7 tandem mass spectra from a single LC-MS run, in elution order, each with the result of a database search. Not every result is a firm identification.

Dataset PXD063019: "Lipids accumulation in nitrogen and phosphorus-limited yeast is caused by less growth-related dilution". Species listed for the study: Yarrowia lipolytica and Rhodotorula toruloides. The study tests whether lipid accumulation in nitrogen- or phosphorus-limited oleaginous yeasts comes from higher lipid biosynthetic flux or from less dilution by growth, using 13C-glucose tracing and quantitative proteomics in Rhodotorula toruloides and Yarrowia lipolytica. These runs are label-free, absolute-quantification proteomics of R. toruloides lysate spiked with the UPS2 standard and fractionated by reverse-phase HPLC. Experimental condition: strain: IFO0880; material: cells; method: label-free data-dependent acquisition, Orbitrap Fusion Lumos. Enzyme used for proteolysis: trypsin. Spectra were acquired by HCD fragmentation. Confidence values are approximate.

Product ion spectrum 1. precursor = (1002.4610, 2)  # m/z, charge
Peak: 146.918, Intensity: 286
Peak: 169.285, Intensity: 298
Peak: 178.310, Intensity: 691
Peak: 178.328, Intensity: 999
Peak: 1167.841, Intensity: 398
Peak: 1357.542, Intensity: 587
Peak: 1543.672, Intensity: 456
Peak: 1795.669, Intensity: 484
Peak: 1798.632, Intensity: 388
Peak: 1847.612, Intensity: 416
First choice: VVYVSVDSDEASYEANTR
Confidence: low
Alternatives: none
Peak annotations:
Peak: 146.918, Intensity: 286 [?]
Peak: 169.285, Intensity: 298 [?]
Peak: 178.310, Intensity: 691 [?]
Peak: 178.328, Intensity: 999 [?]
Peak: 1167.841, Intensity: 398 [?]
Peak: 1357.542, Intensity: 587 [y12]
Peak: 1543.672, Intensity: 456 [b14]
Peak: 1795.669, Intensity: 484 [?]
Peak: 1798.632, Intensity: 388 [?]
Peak: 1847.612, Intensity: 416 [?]

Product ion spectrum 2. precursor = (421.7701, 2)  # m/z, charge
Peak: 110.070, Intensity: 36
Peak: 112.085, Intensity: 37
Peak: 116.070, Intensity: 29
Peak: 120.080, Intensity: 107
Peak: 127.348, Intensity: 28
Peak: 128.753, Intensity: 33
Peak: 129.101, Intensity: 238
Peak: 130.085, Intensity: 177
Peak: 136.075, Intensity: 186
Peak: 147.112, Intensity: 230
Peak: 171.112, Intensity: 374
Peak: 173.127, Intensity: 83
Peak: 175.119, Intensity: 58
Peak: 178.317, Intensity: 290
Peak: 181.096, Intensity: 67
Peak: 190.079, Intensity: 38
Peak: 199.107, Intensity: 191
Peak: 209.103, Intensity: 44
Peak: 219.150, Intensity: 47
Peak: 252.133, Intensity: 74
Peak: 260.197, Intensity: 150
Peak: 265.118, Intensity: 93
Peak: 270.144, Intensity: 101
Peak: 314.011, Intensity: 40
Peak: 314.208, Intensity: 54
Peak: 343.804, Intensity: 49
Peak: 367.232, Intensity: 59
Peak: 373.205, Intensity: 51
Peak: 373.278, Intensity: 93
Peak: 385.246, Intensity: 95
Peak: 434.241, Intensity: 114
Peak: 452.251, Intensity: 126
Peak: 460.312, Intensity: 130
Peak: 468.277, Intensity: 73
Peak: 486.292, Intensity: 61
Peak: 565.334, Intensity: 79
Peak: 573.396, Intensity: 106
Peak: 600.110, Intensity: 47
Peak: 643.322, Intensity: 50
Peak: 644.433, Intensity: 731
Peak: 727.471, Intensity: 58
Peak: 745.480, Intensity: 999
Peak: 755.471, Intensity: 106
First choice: PTAISLLK
Confidence: high
Alternatives: none
Elemental formula: C39H71N9O11
Calculated monoisotopic mass: 841.5273 Da
Peak annotations:
Peak: 110.070, Intensity: 36 [?]
Peak: 112.085, Intensity: 37 [?]
Peak: 116.070, Intensity: 29 [?]
Peak: 120.080, Intensity: 107 [?]
Peak: 127.348, Intensity: 28 [?]
Peak: 128.753, Intensity: 33 [?]
Peak: 129.101, Intensity: 238 [y1-H2O]
Peak: 130.085, Intensity: 177 [y1-NH3]
Peak: 136.075, Intensity: 186 [?]
Peak: 147.112, Intensity: 230 [y1]
Peak: 171.112, Intensity: 374 [a2]
Peak: 173.127, Intensity: 83 [?]
Peak: 175.119, Intensity: 58 [?]
Peak: 178.317, Intensity: 290 [?]
Peak: 181.096, Intensity: 67 [b2-H2O]
Peak: 190.079, Intensity: 38 [?]
Peak: 199.107, Intensity: 191 [b2]
Peak: 209.103, Intensity: 44 [?]
Peak: 219.150, Intensity: 47 [?]
Peak: 252.133, Intensity: 74 [b3-H2O]
Peak: 260.197, Intensity: 150 [y2]
Peak: 265.118, Intensity: 93 [?]
Peak: 270.144, Intensity: 101 [b3]
Peak: 314.011, Intensity: 40 [?]
Peak: 314.208, Intensity: 54 [y6-NH3^2+]
Peak: 343.804, Intensity: 49 [?]
Peak: 367.232, Intensity: 59 [?]
Peak: 373.205, Intensity: 51 [internal-TAIS]
Peak: 373.278, Intensity: 93 [y3]
Peak: 385.246, Intensity: 95 [internal-AISL]
Peak: 434.241, Intensity: 114 [?]
Peak: 452.251, Intensity: 126 [b5-H2O]
Peak: 460.312, Intensity: 130 [y4]
Peak: 468.277, Intensity: 73 [?]
Peak: 486.292, Intensity: 61 [?]
Peak: 565.334, Intensity: 79 [b6-H2O]
Peak: 573.396, Intensity: 106 [y5]
Peak: 600.110, Intensity: 47 [?]
Peak: 643.322, Intensity: 50 [?]
Peak: 644.433, Intensity: 731 [y6]
Peak: 727.471, Intensity: 58 [y7-H2O]
Peak: 745.480, Intensity: 999 [y7]
Peak: 755.471, Intensity: 106 [?]

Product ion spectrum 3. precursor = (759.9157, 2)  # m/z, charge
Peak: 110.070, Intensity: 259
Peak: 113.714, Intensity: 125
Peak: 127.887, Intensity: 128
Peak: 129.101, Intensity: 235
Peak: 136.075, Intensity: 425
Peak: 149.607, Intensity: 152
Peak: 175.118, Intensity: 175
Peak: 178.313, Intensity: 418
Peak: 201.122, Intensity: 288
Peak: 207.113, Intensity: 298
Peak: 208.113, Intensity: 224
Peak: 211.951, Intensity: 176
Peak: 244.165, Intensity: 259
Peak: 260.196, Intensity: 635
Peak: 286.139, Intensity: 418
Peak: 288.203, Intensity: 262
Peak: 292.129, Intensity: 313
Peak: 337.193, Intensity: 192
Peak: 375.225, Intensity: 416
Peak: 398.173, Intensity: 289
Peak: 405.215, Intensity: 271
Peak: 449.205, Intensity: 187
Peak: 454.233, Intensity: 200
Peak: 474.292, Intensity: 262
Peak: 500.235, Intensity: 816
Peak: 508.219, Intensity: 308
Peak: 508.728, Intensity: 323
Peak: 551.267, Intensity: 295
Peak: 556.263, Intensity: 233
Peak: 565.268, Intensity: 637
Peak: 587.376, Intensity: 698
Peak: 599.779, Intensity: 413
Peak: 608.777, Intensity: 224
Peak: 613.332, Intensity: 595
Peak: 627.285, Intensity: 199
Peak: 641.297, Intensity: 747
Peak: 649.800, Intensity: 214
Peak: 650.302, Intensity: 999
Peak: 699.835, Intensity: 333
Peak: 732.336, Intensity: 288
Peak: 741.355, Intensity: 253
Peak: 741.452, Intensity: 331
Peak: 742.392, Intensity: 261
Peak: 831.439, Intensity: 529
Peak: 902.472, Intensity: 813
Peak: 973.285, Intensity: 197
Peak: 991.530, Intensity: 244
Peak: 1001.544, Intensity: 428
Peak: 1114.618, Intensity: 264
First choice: LYQLVAAASSPTAAR
Confidence: high
Alternatives: none
Elemental formula: C67H111N19O21
Calculated monoisotopic mass: 1517.8202 Da
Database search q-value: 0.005
Peak annotations:
Peak: 110.070, Intensity: 259 [?]
Peak: 113.714, Intensity: 125 [?]
Peak: 127.887, Intensity: 128 [?]
Peak: 129.101, Intensity: 235 [?]
Peak: 136.075, Intensity: 425 [immonium Y]
Peak: 149.607, Intensity: 152 [?]
Peak: 175.118, Intensity: 175 [y1]
Peak: 178.313, Intensity: 418 [?]
Peak: 201.122, Intensity: 288 [?]
Peak: 207.113, Intensity: 298 [?]
Peak: 208.113, Intensity: 224 [?]
Peak: 211.951, Intensity: 176 [?]
Peak: 244.165, Intensity: 259 [?]
Peak: 260.196, Intensity: 635 [?]
Peak: 286.139, Intensity: 418 [internal-SPT]
Peak: 288.203, Intensity: 262 [?]
Peak: 292.129, Intensity: 313 [?]
Peak: 337.193, Intensity: 192 [?]
Peak: 375.225, Intensity: 416 [?]
Peak: 398.173, Intensity: 289 [?]
Peak: 405.215, Intensity: 271 [b3]
Peak: 449.205, Intensity: 187 [?]
Peak: 454.233, Intensity: 200 [?]
Peak: 474.292, Intensity: 262 [?]
Peak: 500.235, Intensity: 816 [?]
Peak: 508.219, Intensity: 308 [?]
Peak: 508.728, Intensity: 323 [?]
Peak: 551.267, Intensity: 295 [?]
Peak: 556.263, Intensity: 233 [?]
Peak: 565.268, Intensity: 637 [?]
Peak: 587.376, Intensity: 698 [?]
Peak: 599.779, Intensity: 413 [?]
Peak: 608.777, Intensity: 224 [?]
Peak: 613.332, Intensity: 595 [y13-NH3^2+]
Peak: 627.285, Intensity: 199 [?]
Peak: 641.297, Intensity: 747 [?]
Peak: 649.800, Intensity: 214 [?]
Peak: 650.302, Intensity: 999 [?]
Peak: 699.835, Intensity: 333 [?]
Peak: 732.336, Intensity: 288 [?]
Peak: 741.355, Intensity: 253 [?]
Peak: 741.452, Intensity: 331 [?]
Peak: 742.392, Intensity: 261 [y8-H2O]
Peak: 831.439, Intensity: 529 [y9]
Peak: 902.472, Intensity: 813 [y10]
Peak: 973.285, Intensity: 197 [?]
Peak: 991.530, Intensity: 244 [?]
Peak: 1001.544, Intensity: 428 [y11]
Peak: 1114.618, Intensity: 264 [y12]

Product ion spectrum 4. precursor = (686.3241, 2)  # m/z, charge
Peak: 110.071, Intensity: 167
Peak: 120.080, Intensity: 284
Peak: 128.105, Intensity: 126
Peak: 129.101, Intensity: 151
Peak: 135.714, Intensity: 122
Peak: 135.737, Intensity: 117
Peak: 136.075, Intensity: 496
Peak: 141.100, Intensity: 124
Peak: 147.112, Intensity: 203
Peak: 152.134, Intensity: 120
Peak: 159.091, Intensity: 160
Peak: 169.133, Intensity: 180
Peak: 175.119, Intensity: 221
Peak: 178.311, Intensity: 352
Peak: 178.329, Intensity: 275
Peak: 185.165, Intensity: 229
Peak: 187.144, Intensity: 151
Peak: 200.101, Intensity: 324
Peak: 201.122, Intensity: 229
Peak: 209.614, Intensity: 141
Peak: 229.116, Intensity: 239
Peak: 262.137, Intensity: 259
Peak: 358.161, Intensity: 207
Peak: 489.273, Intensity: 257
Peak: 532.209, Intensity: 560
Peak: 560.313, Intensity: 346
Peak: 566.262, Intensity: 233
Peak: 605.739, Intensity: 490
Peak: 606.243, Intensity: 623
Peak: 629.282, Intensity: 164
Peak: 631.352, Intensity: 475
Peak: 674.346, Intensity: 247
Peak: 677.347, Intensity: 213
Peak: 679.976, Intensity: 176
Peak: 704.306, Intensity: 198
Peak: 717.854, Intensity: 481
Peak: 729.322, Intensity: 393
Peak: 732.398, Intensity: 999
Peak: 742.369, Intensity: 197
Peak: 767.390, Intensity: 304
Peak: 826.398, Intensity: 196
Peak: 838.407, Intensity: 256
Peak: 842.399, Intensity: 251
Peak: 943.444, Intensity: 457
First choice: LDEATLYDFER
Confidence: high
Alternatives: none
Elemental formula: C61H90N14O22
Calculated monoisotopic mass: 1370.6354 Da
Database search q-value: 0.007
Peak annotations:
Peak: 110.071, Intensity: 167 [?]
Peak: 120.080, Intensity: 284 [immonium F]
Peak: 128.105, Intensity: 126 [?]
Peak: 129.101, Intensity: 151 [?]
Peak: 135.714, Intensity: 122 [?]
Peak: 135.737, Intensity: 117 [?]
Peak: 136.075, Intensity: 496 [immonium Y]
Peak: 141.100, Intensity: 124 [?]
Peak: 147.112, Intensity: 203 [?]
Peak: 152.134, Intensity: 120 [?]
Peak: 159.091, Intensity: 160 [?]
Peak: 169.133, Intensity: 180 [?]
Peak: 175.119, Intensity: 221 [y1]
Peak: 178.311, Intensity: 352 [?]
Peak: 178.329, Intensity: 275 [?]
Peak: 185.165, Intensity: 229 [?]
Peak: 187.144, Intensity: 151 [?]
Peak: 200.101, Intensity: 324 [?]
Peak: 201.122, Intensity: 229 [a2]
Peak: 209.614, Intensity: 141 [?]
Peak: 229.116, Intensity: 239 [b2]
Peak: 262.137, Intensity: 259 [?]
Peak: 358.161, Intensity: 207 [b3]
Peak: 489.273, Intensity: 257 [?]
Peak: 532.209, Intensity: 560 [?]
Peak: 560.313, Intensity: 346 [?]
Peak: 566.262, Intensity: 233 [y4]
Peak: 605.739, Intensity: 490 [?]
Peak: 606.243, Intensity: 623 [?]
Peak: 629.282, Intensity: 164 [?]
Peak: 631.352, Intensity: 475 [?]
Peak: 674.346, Intensity: 247 [?]
Peak: 677.347, Intensity: 213 [?]
Peak: 679.976, Intensity: 176 [?]
Peak: 704.306, Intensity: 198 [?]
Peak: 717.854, Intensity: 481 [?]
Peak: 729.322, Intensity: 393 [y5]
Peak: 732.398, Intensity: 999 [?]
Peak: 742.369, Intensity: 197 [?]
Peak: 767.390, Intensity: 304 [?]
Peak: 826.398, Intensity: 196 [?]
Peak: 838.407, Intensity: 256 [?]
Peak: 842.399, Intensity: 251 [y6]
Peak: 943.444, Intensity: 457 [y7]
Probably co-isolated: DDDTNHHIDFITAASNLR, 3+, precursor 685.65. Ions: y4 489.273, y5 560.313, y6 631.352, y7 732.398

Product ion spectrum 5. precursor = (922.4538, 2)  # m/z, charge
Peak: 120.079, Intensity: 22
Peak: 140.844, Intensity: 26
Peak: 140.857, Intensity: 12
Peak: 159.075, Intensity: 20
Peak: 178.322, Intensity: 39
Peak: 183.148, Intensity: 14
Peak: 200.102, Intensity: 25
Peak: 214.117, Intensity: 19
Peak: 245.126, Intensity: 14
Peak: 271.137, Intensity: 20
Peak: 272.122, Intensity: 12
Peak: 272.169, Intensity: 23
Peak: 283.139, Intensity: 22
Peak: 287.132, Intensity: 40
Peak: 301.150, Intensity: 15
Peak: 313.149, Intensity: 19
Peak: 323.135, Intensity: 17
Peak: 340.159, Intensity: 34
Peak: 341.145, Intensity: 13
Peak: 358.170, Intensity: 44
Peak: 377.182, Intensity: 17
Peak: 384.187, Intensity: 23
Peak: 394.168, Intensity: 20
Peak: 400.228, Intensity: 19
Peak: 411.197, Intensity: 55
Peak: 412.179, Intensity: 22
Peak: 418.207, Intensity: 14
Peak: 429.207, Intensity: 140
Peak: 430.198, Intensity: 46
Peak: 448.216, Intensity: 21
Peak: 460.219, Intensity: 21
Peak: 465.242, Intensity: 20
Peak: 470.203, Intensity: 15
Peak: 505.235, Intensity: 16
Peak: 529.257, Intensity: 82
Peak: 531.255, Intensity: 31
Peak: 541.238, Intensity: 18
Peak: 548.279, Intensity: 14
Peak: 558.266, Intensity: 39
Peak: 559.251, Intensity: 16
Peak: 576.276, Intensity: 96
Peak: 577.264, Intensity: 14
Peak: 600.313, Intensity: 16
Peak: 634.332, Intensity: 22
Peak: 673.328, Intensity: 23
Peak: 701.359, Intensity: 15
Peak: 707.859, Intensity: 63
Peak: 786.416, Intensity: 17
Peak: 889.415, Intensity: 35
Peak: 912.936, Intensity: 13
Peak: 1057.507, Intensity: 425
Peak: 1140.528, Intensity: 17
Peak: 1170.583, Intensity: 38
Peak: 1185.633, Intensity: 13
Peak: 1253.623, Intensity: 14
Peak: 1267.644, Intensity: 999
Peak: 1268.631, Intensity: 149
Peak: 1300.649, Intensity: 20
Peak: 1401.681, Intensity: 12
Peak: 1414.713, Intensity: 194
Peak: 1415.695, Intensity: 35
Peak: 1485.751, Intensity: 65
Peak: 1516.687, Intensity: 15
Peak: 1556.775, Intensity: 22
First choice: SAQAAFPIPAGMTAEQPR with an M+1 precursor
Confidence: high
Alternatives: none
Elemental formula: C80H127N23O25S
Calculated monoisotopic mass: 1841.9094 Da
Peak annotations:
Peak: 120.079, Intensity: 22 [immonium F]
Peak: 140.844, Intensity: 26 [?]
Peak: 140.857, Intensity: 12 [?]
Peak: 159.075, Intensity: 20 [b2]
Peak: 178.322, Intensity: 39 [?]
Peak: 183.148, Intensity: 14 [?]
Peak: 200.102, Intensity: 25 [internal-AQ]
Peak: 214.117, Intensity: 19 [?]
Peak: 245.126, Intensity: 14 [internal-FP]
Peak: 271.137, Intensity: 20 [internal-AQA]
Peak: 272.122, Intensity: 12 [?]
Peak: 272.169, Intensity: 23 [y2]
Peak: 283.139, Intensity: 22 [?]
Peak: 287.132, Intensity: 40 [b3]
Peak: 301.150, Intensity: 15 [?]
Peak: 313.149, Intensity: 19 [?]
Peak: 323.135, Intensity: 17 [?]
Peak: 340.159, Intensity: 34 [b4-H2O]
Peak: 341.145, Intensity: 13 [b4-NH3]
Peak: 358.170, Intensity: 44 [b4]
Peak: 377.182, Intensity: 17 [?]
Peak: 384.187, Intensity: 23 [?]
Peak: 394.168, Intensity: 20 [?]
Peak: 400.228, Intensity: 19 [y3]
Peak: 411.197, Intensity: 55 [b5-H2O]
Peak: 412.179, Intensity: 22 [b5-NH3]
Peak: 418.207, Intensity: 14 [internal-QAAF]
Peak: 429.207, Intensity: 140 [b5]
Peak: 430.198, Intensity: 46 [?]
Peak: 448.216, Intensity: 21 [?]
Peak: 460.219, Intensity: 21 [?]
Peak: 465.242, Intensity: 20 [?]
Peak: 470.203, Intensity: 15 [?]
Peak: 505.235, Intensity: 16 [?]
Peak: 529.257, Intensity: 82 [y10^2+]
Peak: 531.255, Intensity: 31 [?]
Peak: 541.238, Intensity: 18 [?]
Peak: 548.279, Intensity: 14 [a6]
Peak: 558.266, Intensity: 39 [b6-H2O]
Peak: 559.251, Intensity: 16 [b6-NH3]
Peak: 576.276, Intensity: 96 [b6]
Peak: 577.264, Intensity: 14 [?]
Peak: 600.313, Intensity: 16 [y5]
Peak: 634.332, Intensity: 22 [y12^2+]
Peak: 673.328, Intensity: 23 [b7]
Peak: 701.359, Intensity: 15 [y6]
Peak: 707.859, Intensity: 63 [y13^2+]
Peak: 786.416, Intensity: 17 [b8]
Peak: 889.415, Intensity: 35 [y8]
Peak: 912.936, Intensity: 13 [?]
Peak: 1057.507, Intensity: 425 [y10]
Peak: 1140.528, Intensity: 17 [?]
Peak: 1170.583, Intensity: 38 [y11]
Peak: 1185.633, Intensity: 13 [?]
Peak: 1253.623, Intensity: 14 [?]
Peak: 1267.644, Intensity: 999 [y12]
Peak: 1268.631, Intensity: 149 [?]
Peak: 1300.649, Intensity: 20 [?]
Peak: 1401.681, Intensity: 12 [?]
Peak: 1414.713, Intensity: 194 [y13]
Peak: 1415.695, Intensity: 35 [?]
Peak: 1485.751, Intensity: 65 [y14]
Peak: 1516.687, Intensity: 15 [?]
Peak: 1556.775, Intensity: 22 [y15]

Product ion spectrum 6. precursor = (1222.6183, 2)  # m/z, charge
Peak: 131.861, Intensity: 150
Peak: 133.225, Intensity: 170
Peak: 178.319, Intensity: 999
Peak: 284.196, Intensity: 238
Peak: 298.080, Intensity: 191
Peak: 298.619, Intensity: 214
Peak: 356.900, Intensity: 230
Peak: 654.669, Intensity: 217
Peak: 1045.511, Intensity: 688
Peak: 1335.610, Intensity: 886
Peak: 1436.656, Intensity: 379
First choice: LIGAPTIQDVTPEM[Oxidation]IDTSGLSNR
Confidence: low
Alternatives: none
Peak annotations:
Peak: 131.861, Intensity: 150 [?]
Peak: 133.225, Intensity: 170 [?]
Peak: 178.319, Intensity: 999 [?]
Peak: 284.196, Intensity: 238 [b3]
Peak: 298.080, Intensity: 191 [?]
Peak: 298.619, Intensity: 214 [?]
Peak: 356.900, Intensity: 230 [?]
Peak: 654.669, Intensity: 217 [?]
Peak: 1045.511, Intensity: 688 [y19^2+]
Peak: 1335.610, Intensity: 886 [y12]
Peak: 1436.656, Intensity: 379 [y13]

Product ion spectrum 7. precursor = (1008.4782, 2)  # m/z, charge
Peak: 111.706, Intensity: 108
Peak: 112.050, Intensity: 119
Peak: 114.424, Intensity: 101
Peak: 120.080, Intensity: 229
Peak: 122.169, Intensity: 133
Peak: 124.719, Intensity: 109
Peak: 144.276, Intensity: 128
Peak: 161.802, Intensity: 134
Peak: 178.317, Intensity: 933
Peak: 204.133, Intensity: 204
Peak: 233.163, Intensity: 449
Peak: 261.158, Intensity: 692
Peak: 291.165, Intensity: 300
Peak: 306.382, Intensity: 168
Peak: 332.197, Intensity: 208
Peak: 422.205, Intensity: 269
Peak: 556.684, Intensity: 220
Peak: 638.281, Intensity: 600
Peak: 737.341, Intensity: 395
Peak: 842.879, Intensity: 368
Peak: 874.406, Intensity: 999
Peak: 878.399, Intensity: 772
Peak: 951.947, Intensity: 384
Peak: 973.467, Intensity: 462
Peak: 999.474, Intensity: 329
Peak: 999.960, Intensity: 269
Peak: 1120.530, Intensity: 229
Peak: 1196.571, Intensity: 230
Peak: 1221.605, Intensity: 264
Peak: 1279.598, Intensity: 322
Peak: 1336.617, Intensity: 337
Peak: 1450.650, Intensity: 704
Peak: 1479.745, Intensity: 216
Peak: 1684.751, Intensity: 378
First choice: unidentified